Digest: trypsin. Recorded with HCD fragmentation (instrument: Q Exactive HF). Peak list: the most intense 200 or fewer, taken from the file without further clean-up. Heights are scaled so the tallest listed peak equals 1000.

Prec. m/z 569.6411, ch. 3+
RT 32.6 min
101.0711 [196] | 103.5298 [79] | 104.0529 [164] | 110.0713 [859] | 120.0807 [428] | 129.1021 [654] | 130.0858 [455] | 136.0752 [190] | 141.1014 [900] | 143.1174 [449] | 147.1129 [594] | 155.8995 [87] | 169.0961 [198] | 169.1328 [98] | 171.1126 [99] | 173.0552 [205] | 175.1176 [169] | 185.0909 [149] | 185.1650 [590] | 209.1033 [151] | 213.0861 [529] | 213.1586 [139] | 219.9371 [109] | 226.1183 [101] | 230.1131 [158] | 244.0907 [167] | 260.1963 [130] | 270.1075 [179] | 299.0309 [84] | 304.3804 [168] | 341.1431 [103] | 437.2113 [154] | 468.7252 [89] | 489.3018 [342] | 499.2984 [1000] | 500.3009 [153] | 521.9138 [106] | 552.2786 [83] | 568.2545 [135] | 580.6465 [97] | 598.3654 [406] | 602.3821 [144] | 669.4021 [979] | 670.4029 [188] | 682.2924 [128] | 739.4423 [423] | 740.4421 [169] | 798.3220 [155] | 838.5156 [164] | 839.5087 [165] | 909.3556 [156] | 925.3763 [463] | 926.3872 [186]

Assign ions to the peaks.
imm. Q 101.0711 | imm. H 110.0713 | y1-H2O 129.1021 | y1-NH3 130.0858 | a2 141.1014 | y1 147.1129 | b2 169.0961 | internal GAT 230.1131 | internal DGA 244.0907 | y2 260.1963 | internal PDG 270.1075 | b4 341.1431 | y4 489.3018 | y5 602.3821 | y6 739.4423 | y6 M+1 740.4421 | y7 838.5156

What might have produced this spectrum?
APDGATADGLVHITQIK
Reliability: high

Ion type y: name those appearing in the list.
y1, y2, y4, y5, y6 and y7.